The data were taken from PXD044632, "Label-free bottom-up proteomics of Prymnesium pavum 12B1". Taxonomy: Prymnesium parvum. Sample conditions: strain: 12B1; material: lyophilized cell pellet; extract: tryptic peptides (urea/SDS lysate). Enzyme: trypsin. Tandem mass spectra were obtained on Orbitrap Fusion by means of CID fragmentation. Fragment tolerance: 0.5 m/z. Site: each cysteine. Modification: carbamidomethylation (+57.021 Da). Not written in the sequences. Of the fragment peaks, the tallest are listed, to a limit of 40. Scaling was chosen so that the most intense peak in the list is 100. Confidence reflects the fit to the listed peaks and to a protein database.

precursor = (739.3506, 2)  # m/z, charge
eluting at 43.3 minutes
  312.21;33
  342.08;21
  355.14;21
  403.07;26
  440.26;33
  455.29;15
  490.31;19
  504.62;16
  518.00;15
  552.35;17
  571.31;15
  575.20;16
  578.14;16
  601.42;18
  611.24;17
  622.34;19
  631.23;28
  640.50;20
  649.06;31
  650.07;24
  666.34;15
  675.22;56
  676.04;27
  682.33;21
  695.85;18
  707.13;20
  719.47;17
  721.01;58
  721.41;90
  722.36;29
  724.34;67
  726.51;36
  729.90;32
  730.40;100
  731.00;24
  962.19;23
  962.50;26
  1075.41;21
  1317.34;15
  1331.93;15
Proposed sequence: SSVEIDIDDNDKK
Certainty: 0.95
Lower-ranked matches: none
Precursor error: -5.2 ppm
Protein match: Mitogen-activated protein kinase (AB1Y20_018500, A0AB34JPF2)
Taxon: Prymnesium parvum
Precursor neutral mass: 1476.687 Da
Fragment assignments: 1075.41 [y9]; 695.85 [y12++]; 403.07 [b4]; 631.23 [b6]; 666.34 [b12++]; 730.40 [parent-H2O++]